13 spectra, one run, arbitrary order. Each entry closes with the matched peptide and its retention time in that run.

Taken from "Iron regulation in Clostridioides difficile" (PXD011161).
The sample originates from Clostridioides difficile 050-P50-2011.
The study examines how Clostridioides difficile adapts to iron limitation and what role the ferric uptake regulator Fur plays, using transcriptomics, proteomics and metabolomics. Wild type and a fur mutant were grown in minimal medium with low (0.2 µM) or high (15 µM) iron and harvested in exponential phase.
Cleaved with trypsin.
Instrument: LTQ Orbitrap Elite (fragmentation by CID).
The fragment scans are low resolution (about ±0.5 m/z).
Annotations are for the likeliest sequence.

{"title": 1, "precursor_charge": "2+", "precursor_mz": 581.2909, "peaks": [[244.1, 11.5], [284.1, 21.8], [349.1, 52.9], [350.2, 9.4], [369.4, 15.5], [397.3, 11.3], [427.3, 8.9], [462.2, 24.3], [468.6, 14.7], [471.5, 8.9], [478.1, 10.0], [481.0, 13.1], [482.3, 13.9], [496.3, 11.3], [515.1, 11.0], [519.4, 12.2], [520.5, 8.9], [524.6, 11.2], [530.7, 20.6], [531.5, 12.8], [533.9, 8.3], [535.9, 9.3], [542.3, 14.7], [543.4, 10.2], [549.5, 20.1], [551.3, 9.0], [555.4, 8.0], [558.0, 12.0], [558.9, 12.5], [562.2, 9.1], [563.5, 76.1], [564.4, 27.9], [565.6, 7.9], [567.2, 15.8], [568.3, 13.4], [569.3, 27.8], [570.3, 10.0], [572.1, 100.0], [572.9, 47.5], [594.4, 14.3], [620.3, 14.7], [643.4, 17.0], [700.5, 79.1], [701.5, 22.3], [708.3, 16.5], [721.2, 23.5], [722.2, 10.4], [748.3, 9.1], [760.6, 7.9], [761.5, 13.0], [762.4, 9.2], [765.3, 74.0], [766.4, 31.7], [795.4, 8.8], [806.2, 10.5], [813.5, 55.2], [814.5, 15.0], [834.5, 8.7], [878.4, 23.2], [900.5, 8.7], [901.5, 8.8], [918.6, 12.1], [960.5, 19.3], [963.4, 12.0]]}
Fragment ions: [(462.2, "y_3+ +WEK"), (620.3, "y_5+ +AS"), (721.2, "y_6+ +T"), (834.5, "y_7+ +L"), (963.4, "y_8+ +E"), (482.3, "y_8++"), (542.3, "b_5+"), (700.5, "b_7+ +AS"), (572.1, "precursor-H2O++"), (701.5, "b_7+ M+1"), (722.2, "y_6+ M+1")]
First choice: TPELTASWEK
Estimated confidence: 0.98
tR = 45.5 min

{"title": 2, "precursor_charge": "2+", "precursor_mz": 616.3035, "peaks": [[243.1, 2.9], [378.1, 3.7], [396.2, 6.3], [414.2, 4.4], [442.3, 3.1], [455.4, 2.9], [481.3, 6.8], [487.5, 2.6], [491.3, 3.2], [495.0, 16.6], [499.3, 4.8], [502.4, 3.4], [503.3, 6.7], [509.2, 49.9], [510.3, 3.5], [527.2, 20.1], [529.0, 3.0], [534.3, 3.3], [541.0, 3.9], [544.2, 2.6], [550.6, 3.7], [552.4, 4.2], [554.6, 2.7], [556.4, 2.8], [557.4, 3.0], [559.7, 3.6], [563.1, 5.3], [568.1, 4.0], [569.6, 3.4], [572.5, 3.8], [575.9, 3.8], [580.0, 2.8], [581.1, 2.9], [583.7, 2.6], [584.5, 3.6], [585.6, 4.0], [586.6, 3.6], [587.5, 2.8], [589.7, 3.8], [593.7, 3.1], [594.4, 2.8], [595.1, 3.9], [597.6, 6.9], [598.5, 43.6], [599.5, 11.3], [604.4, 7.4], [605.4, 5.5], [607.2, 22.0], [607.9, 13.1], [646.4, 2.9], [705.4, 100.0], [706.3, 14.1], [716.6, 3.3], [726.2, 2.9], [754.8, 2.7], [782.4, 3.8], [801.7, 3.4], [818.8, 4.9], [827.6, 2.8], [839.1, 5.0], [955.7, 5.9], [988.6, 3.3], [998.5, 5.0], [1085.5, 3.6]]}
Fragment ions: [(705.4, "y_6+"), (414.2, "b_5+"), (527.2, "b_6+ +I"), (998.5, "b_10+"), (1085.5, "b_11+ +S"), (495.0, "y_9-H2O++"), (396.2, "b_5-H2O+"), (509.2, "b_6-H2O+"), (499.3, "a_6+"), (706.3, "y_6+ M+1")]
First choice: [Gln->pyro-Glu]-QGGSTIPM[Oxidation]QVSK
Estimated confidence: 0.98
tR = 34.4 min

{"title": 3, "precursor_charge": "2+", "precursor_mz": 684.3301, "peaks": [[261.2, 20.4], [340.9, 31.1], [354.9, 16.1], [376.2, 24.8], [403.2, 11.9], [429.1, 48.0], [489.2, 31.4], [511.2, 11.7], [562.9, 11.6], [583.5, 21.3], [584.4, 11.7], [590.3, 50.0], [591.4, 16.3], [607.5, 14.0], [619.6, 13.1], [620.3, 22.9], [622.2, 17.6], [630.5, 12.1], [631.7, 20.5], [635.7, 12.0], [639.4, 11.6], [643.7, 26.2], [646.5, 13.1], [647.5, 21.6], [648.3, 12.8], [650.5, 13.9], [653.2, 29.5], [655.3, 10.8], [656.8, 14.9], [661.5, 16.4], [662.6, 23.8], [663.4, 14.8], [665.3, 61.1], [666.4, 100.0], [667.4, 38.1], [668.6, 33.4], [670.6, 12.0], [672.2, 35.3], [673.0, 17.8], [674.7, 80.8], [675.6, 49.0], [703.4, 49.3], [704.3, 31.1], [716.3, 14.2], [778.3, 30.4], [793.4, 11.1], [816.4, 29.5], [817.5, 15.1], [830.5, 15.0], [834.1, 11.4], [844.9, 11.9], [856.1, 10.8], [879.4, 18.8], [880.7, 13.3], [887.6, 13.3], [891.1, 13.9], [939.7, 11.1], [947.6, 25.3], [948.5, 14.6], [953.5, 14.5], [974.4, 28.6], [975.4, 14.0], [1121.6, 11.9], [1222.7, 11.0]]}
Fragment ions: [(261.2, "y_2+ +NK"), (376.2, "y_3+ +D"), (489.2, "y_4+ +I"), (590.3, "y_5+ +T"), (703.4, "y_6+ +L"), (816.4, "y_7+ +I"), (947.6, "y_8+ +M"), (583.5, "y_10++ +AM[Oxidation]"), (665.3, "b_6+"), (778.3, "b_7+ +L"), (879.4, "b_8+ +T"), (974.4, "b_9-H2O+"), (591.4, "y_5+ M+1"), (817.5, "y_7+ M+1"), (948.5, "y_8+ M+1"), (975.4, "b_9-H2O+ M+1")]
First choice: SDAM[Oxidation]MILTIDNK
Estimated confidence: 0.98
tR = 52.6 min

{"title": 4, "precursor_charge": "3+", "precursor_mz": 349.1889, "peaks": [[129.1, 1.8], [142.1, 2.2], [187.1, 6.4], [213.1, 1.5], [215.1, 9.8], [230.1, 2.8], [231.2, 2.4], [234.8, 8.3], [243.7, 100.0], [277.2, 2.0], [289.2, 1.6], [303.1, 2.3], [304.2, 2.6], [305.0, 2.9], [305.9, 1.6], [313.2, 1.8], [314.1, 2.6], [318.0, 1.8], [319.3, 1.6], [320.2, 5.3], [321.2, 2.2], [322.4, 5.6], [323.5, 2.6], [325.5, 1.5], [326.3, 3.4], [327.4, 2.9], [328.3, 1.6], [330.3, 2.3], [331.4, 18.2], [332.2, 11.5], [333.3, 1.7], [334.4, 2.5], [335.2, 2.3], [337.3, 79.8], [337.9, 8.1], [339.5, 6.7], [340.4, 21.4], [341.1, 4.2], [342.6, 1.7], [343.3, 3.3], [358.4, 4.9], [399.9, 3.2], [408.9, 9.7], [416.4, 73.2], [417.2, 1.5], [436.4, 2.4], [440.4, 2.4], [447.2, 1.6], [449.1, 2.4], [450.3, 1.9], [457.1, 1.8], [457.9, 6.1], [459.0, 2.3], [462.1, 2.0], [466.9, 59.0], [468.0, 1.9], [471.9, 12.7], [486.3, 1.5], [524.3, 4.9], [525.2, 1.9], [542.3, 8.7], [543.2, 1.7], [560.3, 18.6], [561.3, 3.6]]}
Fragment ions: [(243.7, "y_4++"), (416.4, "y_7++ +TED"), (466.9, "y_8++ +T"), (215.1, "b_2+ +IT"), (560.3, "b_5+ +TED"), (542.3, "b_5-H2O+"), (187.1, "a_2+"), (543.2, "b_5-H2O+ M+1"), (561.3, "b_5+ M+1")]
First choice: ITTEDPKNK
Estimated confidence: 0.85
tR = 11.2 min

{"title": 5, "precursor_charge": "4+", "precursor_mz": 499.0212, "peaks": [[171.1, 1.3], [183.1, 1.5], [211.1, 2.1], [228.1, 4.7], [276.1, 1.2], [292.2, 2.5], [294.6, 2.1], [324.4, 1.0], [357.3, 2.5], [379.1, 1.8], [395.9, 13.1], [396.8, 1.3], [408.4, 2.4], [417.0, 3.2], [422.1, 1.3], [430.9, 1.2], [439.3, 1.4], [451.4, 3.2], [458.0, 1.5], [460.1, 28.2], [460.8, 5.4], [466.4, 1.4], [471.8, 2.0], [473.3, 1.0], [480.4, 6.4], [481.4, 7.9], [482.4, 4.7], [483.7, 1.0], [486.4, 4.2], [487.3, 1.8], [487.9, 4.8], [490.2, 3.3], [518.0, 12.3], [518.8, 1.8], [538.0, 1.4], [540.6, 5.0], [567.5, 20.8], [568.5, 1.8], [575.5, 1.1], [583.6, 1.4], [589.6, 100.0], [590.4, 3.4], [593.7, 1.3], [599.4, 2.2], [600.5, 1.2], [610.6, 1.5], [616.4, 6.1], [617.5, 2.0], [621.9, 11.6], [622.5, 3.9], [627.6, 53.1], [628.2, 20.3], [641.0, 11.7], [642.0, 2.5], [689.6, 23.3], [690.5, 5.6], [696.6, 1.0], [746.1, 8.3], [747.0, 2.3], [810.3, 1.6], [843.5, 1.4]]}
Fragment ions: [(395.9, "y_7++"), (518.0, "y_9++ +DE"), (567.5, "y_10++ +V"), (641.0, "y_11++ +F"), (689.6, "y_12++ +P"), (746.1, "y_13++ +L"), (589.6, "y_15+++ +FK"), (627.6, "y_16+++ +N"), (228.1, "b_2+ +LN"), (616.4, "b_5+ +FKL"), (480.4, "b_8++ +PFV"), (211.1, "b_2-NH3+"), (617.5, "b_5+ M+1")]
First choice: LNFKLPFVDESKDAIEK
Estimated confidence: 0.99
tR = 72.4 min

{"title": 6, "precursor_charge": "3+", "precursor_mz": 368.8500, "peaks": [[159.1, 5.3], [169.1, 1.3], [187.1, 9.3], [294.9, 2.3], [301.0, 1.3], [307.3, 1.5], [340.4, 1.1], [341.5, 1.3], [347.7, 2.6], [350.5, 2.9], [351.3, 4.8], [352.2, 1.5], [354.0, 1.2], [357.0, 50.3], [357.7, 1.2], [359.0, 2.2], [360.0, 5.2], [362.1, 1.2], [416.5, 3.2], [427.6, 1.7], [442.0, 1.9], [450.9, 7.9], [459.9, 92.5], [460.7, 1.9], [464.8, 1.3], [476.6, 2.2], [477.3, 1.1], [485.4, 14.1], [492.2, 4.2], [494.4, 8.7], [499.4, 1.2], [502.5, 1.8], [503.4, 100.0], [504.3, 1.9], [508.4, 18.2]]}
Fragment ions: [(492.2, "y_4+"), (416.5, "y_7++ +TTH"), (459.9, "y_8++ +S"), (503.4, "y_9++ +S"), (187.1, "b_2+ +VS"), (494.4, "y_9-H2O++"), (159.1, "a_2+")]
First choice: VSSTTHPM[Oxidation]TK
Estimated confidence: 0.95
tR = 9.1 min

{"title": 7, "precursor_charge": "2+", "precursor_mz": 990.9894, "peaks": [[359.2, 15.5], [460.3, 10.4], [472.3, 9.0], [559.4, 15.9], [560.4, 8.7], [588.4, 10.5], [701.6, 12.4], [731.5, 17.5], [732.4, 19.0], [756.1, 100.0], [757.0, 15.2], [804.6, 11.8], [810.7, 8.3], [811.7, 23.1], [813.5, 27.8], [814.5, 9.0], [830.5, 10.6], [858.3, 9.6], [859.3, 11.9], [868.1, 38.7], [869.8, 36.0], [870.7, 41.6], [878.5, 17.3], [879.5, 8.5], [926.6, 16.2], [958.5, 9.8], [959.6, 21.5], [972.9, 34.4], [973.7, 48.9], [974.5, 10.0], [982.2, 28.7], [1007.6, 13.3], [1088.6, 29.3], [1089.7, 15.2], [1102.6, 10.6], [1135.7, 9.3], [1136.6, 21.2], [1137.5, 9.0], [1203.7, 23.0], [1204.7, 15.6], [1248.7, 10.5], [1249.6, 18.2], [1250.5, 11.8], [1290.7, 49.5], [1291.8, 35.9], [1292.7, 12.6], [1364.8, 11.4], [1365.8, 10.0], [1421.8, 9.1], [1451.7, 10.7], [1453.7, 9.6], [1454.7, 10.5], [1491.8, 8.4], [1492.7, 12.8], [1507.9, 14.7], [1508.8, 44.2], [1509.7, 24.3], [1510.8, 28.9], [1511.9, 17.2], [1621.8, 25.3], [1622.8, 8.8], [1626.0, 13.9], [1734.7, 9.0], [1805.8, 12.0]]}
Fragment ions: [(460.3, "y_4+"), (588.4, "y_5+ +K"), (701.6, "y_6+ +I"), (830.5, "y_7+ +E"), (959.6, "y_8+ +E"), (1088.6, "y_9+ +E"), (1203.7, "y_10+ +D"), (1290.7, "y_11+ +S"), (1453.7, "y_12+ +Y"), (1510.8, "y_13+ +G"), (756.1, "y_13++"), (869.8, "y_15++ +LD"), (926.6, "y_16++ +I"), (813.5, "y_7-NH3+ or y_14++"), (982.2, "precursor-H2O++"), (1089.7, "y_9+ M+1"), (1204.7, "y_10+ M+1"), (1291.8, "y_11+ M+1"), (1454.7, "y_12+ M+1"), (1511.9, "y_13+ M+1")]
First choice: EILDGYSDEEEIKEAIK
Estimated confidence: 0.99
tR = 62.0 min

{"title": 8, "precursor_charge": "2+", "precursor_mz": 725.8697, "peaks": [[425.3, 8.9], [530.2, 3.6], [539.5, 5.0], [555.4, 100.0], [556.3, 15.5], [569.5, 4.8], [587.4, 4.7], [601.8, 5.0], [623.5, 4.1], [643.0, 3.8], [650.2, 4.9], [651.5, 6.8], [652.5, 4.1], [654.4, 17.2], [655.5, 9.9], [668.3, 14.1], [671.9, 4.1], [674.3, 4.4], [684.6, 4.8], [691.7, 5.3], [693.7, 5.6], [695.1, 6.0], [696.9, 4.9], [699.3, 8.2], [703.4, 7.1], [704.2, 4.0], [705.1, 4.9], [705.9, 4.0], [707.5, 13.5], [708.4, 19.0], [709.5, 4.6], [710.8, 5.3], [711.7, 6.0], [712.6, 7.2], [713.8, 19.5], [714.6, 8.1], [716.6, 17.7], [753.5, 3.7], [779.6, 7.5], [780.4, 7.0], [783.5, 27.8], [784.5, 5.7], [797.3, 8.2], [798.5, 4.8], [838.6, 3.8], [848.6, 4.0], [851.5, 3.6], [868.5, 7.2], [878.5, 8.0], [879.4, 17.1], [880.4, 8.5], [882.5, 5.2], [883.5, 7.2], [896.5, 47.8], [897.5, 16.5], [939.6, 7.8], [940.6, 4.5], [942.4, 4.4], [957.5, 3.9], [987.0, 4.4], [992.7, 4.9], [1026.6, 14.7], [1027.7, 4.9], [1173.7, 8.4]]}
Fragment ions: [(555.4, "y_5+"), (654.4, "y_6+ +V"), (783.5, "y_7+ +E"), (882.5, "y_8+ +V"), (939.6, "y_9+ +G"), (1026.6, "y_10+ +S"), (1173.7, "y_11+ +F"), (587.4, "y_11++"), (425.3, "b_3+ +NYF"), (668.3, "b_6+ +SGV"), (797.3, "b_7+ +E"), (896.5, "b_8+ +V"), (878.5, "b_8-H2O+"), (879.4, "b_8-NH3+"), (556.3, "y_5+ M+1"), (784.5, "y_7+ M+1"), (880.4, "b_8-NH3+ M+1"), (897.5, "b_8+ M+1"), (940.6, "y_9+ M+1"), (1027.7, "y_10+ M+1")]
First choice: NYFSGVEVPPSVR
Estimated confidence: 0.99
tR = 55.4 min

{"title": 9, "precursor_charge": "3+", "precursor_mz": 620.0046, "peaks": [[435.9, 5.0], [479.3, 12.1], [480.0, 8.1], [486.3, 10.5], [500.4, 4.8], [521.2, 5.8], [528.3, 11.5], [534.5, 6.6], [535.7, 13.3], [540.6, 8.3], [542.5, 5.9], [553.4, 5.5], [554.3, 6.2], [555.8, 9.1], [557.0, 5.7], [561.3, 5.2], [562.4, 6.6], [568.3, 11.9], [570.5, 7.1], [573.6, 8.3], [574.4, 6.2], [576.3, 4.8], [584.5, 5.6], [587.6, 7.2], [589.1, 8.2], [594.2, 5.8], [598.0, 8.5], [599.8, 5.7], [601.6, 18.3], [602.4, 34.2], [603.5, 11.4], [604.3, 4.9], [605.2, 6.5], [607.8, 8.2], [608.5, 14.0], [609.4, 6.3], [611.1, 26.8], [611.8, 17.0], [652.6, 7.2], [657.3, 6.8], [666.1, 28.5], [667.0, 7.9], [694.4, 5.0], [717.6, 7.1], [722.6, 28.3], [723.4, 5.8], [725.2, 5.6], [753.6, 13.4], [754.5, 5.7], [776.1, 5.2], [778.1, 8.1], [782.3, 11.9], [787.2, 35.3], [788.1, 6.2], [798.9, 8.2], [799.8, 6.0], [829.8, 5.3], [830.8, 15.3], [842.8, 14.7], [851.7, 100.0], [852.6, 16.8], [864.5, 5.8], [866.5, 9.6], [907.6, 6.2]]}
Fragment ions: [(435.9, "y_8++"), (479.3, "y_9++ +S"), (535.7, "y_10++ +I"), (601.6, "y_11++ +M"), (666.1, "y_12++ +E"), (722.6, "y_13++ +L"), (787.2, "y_14++ +E"), (851.7, "y_15++ +E"), (568.3, "y_15+++"), (528.3, "b_5+"), (657.3, "b_6+ +E")]
First choice: GVEELEMISGQKPVITK
Estimated confidence: 0.99
tR = 57.5 min

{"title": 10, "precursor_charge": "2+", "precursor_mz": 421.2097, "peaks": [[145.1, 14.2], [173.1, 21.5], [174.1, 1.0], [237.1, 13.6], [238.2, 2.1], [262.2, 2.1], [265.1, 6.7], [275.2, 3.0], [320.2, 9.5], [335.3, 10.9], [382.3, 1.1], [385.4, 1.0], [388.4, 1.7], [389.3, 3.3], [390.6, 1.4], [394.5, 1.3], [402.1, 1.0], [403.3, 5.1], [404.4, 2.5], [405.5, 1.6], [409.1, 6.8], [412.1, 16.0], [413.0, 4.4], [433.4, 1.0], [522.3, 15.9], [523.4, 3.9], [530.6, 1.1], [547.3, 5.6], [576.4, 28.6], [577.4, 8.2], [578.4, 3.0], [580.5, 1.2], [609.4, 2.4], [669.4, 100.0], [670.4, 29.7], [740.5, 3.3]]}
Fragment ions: [(262.2, "y_2+ +DK"), (409.1, "y_3+ +M[Oxidation]"), (522.3, "y_4+ +L"), (669.4, "y_5+ +F"), (335.3, "y_5++"), (740.5, "y_6+ +A"), (173.1, "b_2+ +TA"), (320.2, "b_3+ +F"), (145.1, "a_2+"), (412.1, "precursor-H2O++"), (523.4, "y_4+ M+1"), (670.4, "y_5+ M+1")]
First choice: TAFLM[Oxidation]DK
Estimated confidence: 0.99
tR = 31.9 min

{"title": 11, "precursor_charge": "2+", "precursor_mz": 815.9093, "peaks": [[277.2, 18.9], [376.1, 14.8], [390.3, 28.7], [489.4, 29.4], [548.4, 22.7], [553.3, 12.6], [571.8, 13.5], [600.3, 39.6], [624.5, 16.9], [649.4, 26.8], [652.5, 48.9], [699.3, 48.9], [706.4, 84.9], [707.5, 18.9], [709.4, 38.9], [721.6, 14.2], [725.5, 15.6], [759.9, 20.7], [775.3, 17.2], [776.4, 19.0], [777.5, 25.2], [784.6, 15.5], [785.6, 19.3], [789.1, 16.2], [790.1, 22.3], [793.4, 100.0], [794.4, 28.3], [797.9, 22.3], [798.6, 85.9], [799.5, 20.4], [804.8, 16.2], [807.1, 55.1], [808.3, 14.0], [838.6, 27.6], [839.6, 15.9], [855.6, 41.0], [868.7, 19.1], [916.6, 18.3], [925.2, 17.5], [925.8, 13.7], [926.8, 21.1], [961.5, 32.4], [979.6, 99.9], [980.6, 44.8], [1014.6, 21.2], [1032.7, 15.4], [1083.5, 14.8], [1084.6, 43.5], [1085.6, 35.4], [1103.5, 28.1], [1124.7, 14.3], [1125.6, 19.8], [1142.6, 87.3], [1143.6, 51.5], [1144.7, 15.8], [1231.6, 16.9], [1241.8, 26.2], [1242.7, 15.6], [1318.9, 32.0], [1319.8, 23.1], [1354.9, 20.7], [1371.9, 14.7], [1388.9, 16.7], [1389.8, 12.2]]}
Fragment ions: [(548.4, "y_5+"), (649.4, "y_6+ +T"), (706.4, "y_7+ +G"), (793.4, "y_8+ +S"), (979.6, "y_9+ +W"), (1142.6, "y_10+ +Y"), (571.8, "y_10++"), (1241.8, "y_11+ +V"), (277.2, "b_2+ +IY"), (390.3, "b_3+ +I"), (489.4, "b_4+ +V"), (652.5, "b_5+ +Y"), (838.6, "b_6+ +W"), (1083.5, "b_9+ +SGT"), (776.4, "y_8-NH3+"), (1125.6, "y_10-NH3+"), (624.5, "a_5+"), (807.1, "precursor-H2O++"), (707.5, "y_7+ M+1"), (794.4, "y_8+ M+1"), (839.6, "b_6+ M+1"), (980.6, "y_9+ M+1"), (1143.6, "y_10+ M+1"), (1242.7, "y_11+ M+1")]
First choice: IYIVYWSGTGNTEK
Estimated confidence: 0.99
tR = 61.9 min

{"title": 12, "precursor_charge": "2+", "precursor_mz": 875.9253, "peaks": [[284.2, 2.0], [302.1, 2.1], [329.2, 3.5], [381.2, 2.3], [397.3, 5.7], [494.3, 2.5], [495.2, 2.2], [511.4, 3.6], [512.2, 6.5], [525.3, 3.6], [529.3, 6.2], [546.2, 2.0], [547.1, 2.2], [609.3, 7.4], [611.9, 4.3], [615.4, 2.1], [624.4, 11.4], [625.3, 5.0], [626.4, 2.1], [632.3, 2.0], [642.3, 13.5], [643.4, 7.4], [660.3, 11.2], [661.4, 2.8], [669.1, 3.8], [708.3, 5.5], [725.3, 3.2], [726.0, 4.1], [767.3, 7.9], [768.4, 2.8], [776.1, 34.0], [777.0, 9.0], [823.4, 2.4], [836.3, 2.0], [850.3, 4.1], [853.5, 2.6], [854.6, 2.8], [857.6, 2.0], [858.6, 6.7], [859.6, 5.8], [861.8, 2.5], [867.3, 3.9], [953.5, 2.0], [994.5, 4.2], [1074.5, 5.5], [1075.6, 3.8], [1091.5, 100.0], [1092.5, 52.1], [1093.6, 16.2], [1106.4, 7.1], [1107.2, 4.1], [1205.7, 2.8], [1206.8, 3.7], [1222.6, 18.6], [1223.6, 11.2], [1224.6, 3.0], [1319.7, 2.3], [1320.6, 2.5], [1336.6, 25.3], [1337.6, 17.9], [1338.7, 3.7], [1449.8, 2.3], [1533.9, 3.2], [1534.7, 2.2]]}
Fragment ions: [(381.2, "y_3+ +YAK"), (495.2, "y_4+ +N"), (609.3, "y_5+ +N"), (708.3, "y_6+ +V"), (823.4, "y_7+ +D"), (994.5, "y_9+ +NG"), (1091.5, "y_10+ +P"), (1222.6, "y_11+ +M"), (611.9, "y_11++"), (1336.6, "y_12+ +N"), (1449.8, "y_13+ +I"), (776.1, "y_14++ +T"), (302.1, "b_3+ +TVT"), (529.3, "b_5+ +IN"), (660.3, "b_6+ +M"), (1074.5, "y_10-NH3+"), (1319.7, "y_12-NH3+"), (284.2, "b_3-H2O+"), (397.3, "b_4-H2O+"), (511.4, "b_5-H2O+"), (512.2, "b_5-NH3+"), (642.3, "b_6-H2O+"), (853.5, "b_8-H2O+"), (632.3, "a_6+"), (661.4, "b_6+ M+1"), (1075.6, "y_10-NH3+ M+1"), (1092.5, "y_10+ M+1"), (1223.6, "y_11+ M+1"), (1337.6, "y_12+ M+1")]
First choice: TVTINMPNGDVNNYAK
Estimated confidence: 0.99
tR = 49.6 min

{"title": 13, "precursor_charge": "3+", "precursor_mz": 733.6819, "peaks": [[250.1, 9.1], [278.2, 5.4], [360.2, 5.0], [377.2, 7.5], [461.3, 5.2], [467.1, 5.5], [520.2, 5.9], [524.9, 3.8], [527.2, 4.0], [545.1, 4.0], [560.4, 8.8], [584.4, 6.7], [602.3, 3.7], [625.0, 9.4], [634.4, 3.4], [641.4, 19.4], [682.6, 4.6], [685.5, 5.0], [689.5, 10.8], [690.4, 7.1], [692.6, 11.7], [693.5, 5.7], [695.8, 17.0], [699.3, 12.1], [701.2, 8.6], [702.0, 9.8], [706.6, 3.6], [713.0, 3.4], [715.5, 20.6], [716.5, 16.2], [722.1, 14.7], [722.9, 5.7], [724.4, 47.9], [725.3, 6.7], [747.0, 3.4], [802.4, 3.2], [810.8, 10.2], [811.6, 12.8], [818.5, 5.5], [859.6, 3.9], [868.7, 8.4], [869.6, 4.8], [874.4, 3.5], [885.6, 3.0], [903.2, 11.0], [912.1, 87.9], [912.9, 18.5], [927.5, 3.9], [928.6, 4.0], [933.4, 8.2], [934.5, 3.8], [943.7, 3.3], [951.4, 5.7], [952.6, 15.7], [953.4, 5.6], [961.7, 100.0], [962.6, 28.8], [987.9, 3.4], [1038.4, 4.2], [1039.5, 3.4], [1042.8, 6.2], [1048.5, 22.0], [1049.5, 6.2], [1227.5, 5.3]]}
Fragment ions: [(461.3, "y_4+"), (560.4, "y_5+ +V"), (689.5, "y_6+ +E"), (818.5, "y_7+ +E"), (1048.5, "y_9+ +DD"), (524.9, "y_9++"), (810.8, "y_14++"), (868.7, "y_15++ +D"), (912.1, "y_16++ +S"), (961.7, "y_17++ +V"), (641.4, "y_17+++"), (695.8, "y_18+++ +Y"), (278.2, "b_2+ +NY"), (377.2, "b_3+ +V"), (951.4, "b_8+"), (1038.4, "b_9+ +S"), (952.6, "y_17-H2O++"), (360.2, "b_3-NH3+"), (250.1, "a_2+"), (625.0, "y_11++ or b_11-H2O++"), (933.4, "y_8+ or b_8-H2O+"), (1039.5, "b_9+ M+1"), (1049.5, "y_9+ M+1")]
First choice: NYVSDKEDSLDDEEVVSKK
Estimated confidence: 0.99
tR = 41.0 min